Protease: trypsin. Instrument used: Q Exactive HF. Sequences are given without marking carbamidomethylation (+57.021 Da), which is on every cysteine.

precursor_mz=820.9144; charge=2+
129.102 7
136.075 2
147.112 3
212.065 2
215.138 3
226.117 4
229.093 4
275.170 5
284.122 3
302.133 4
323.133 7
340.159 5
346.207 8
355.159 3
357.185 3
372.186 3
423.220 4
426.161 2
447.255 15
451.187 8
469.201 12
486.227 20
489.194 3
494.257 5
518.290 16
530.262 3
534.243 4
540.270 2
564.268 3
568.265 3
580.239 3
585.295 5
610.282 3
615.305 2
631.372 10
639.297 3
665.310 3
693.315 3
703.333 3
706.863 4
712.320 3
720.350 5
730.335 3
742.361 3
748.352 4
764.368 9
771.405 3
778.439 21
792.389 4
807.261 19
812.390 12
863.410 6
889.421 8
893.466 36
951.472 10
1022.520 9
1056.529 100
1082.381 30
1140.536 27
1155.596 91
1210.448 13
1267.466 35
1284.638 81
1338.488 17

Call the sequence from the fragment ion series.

Precursor m/z 820.9144 at 2+ works out to 1639.814 Da neutral mass.

Stepping through the y ions from the C-terminus, beginning from water plus a proton (19.018):
y1 147.112: +128.094 = K
y? 275.170: +128.058 = a gap consistent with Q, or A + G
y? 346.207: +71.037 = A
y? 447.255: +101.048 = T
y? 518.290: +71.035 = A
y? 631.372: +113.082 = L/I
y? 778.439: +147.067 = F
y? 893.466: +115.027 = D
y? 1056.529: +163.063 = Y
y? 1155.596: +99.067 = V
y? 1284.638: +129.042 = E
From the final y ion to the whole peptide (MH+): 356.18 = unidentified residues

The b ladder begins at 1.007 (a proton) and is read from the N-terminus:
b2 229.093: +228.086 = a gap consistent with M + P, or N + N
b3 357.185: +128.092 = K
b4 486.227: +129.042 = E
b5 585.295: +99.068 = V
b6 748.352: +163.057 = Y

Reading, N- to C-terminus: (228.086 Da)KEVYDFLATA(128.058 Da)K (unresolved stretches are given as masses). L stands for leucine or isoleucine, which have the same mass.

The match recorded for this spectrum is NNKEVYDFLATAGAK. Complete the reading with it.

NN accounts for the 228.086 gap (calc. 228.086).
GA accounts for the 128.058 gap (calc. 128.059).
Calculated mass 1639.821 Da; observed 1639.814 Da.

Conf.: 99%
Assigned peaks: {"147.112": "y1", "275.170": "y3", "346.207": "y4", "447.255": "y5", "518.290": "y6", "631.372": "y7", "778.439": "y8", "893.466": "y9", "1056.529": "y10", "1155.596": "y11", "1284.638": "y12", "706.863": "y13(2+)", "229.093": "b2", "357.185": "b3", "486.227": "b4", "585.295": "b5", "748.352": "b6", "129.102": "y1-H2O", "212.065": "b2-NH3", "340.159": "b3-NH3", "469.201": "b4-NH3", "568.265": "b5-NH3", "703.333": "b13-H2O(2+)", "372.186": "internal-NKE", "426.161": "internal-YDF", "136.075": "imm(Y)"}